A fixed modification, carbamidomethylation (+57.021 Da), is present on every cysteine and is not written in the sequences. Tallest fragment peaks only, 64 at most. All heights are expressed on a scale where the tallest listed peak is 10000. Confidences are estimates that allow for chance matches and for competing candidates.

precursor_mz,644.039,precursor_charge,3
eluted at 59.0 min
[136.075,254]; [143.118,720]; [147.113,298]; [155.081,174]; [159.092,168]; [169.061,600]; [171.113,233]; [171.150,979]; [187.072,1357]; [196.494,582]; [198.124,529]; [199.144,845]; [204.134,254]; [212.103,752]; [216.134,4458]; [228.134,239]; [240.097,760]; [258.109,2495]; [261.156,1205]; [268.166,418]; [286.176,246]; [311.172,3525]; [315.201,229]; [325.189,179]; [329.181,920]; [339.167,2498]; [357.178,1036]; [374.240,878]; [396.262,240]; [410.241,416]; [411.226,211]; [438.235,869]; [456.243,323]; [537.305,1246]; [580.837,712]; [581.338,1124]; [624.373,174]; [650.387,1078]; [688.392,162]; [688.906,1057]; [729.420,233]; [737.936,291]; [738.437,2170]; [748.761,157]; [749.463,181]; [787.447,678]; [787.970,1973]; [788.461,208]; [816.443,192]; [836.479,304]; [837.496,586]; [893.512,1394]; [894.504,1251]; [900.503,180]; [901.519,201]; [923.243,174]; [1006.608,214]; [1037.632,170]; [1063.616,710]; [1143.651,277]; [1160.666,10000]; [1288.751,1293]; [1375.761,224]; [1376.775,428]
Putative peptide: EGAVVVSKPGIGSVLYLGGK (high)
PTMs: none
Monoisotopic mass: 1929.0935 Da
Intensity explained: 71%
Taxon: Sordaria macrospora
Order not fixed by the main ion series: E1-G2, V6-S7, G10-I11
Ion assignments:
ion	m/z
y1	147.113
y2	204.134
y3	261.156
y4	374.240
y5	537.305
y6	650.387
y7	749.463
y8	836.479
y9	893.512
y11	1063.616
y12	1160.666
y12++	580.837
y13	1288.751
y15++	737.936
b2	187.072
b3	258.109
b4	357.178
b5	456.243
y12-NH3	1143.651
y15-NH3++	729.420
b2-H2O	169.061
b3-H2O	240.097
b4-H2O	339.167
b5-H2O	438.235
b15-NH3	1376.775
a4	329.181
internal AV-CO	143.118
internal PG	155.081
internal AV	171.113
internal VV-CO	171.150
internal SK-H2O	198.124
internal VV	199.144
internal SK	216.134
internal GAV	228.134
internal PGI	268.166
internal VVS	286.176
internal VSK	315.201
internal PGIG	325.189
internal KPGI	396.262
imm. Y	136.075

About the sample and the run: Organism of origin: Sordaria macrospora. Sample conditions: strain: R19027 (wild type); genotype: wild type; genome: PRJNA391581; material: mycelium; time: 7 days; medium: BMM liquid medium; method: trypsin digestion, pH 8. Peptides were produced with trypsin as the protease.